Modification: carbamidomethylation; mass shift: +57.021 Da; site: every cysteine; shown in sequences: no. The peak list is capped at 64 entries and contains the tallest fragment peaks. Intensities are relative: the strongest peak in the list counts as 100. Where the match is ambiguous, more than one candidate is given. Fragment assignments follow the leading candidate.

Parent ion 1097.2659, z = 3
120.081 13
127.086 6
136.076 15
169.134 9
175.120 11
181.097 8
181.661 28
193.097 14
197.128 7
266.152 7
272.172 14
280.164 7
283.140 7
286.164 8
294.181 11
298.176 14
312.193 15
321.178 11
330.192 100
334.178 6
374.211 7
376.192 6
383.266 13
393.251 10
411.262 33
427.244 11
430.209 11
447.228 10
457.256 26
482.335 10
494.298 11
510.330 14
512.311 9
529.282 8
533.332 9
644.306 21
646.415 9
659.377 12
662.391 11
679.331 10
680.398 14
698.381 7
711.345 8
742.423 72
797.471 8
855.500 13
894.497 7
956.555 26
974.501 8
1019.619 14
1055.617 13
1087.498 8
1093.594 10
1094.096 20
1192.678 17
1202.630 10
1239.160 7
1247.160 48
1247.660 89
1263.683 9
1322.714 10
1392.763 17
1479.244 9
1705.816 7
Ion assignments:
y1	175.12
y3	376.19
y4	447.23
y7	742.42
y8	855.50
y9	956.56
y10	1055.62
y11	1192.68
y13	1392.76
y25²⁺	1247.16
b2	197.13
b3	298.18
b4	411.26
b5	510.33
b8	797.47
y4-NH3	430.21
y5-NH3	529.28
y19-NH3²⁺	974.50
b3-H2O	280.16
b4-H2O	393.25
b7-H2O	680.40
a2	169.13
a4	383.27
a5	482.34
int. PGGA	283.14
int. PTI-H2O	294.18
int. PTI	312.19
int. PTIVT	512.31
imm F	120.08
y25²⁺ iso1	1247.66
Leading candidate: VPTIVTSVPGGAFVDISSAVAEHVTIPVVASNR
Est. probability: 90%
Calculated mass: 3288.7718 Da
Matched intensity: 53%
Protein: Probable NADPH dependent 2,4-dienoyl-CoA reductase FadH (2,4-dienoyl coenzyme A reductase) (4-enoyl-CoA reductase) (fadH, O50431)
Position in protein: 259-291
Protein's organism: Mycobacterium tuberculosis

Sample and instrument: This sample is of Mycobacterium tuberculosis H37Rv origin. enzyme=trypsin. Recorded on Orbitrap Eclipse.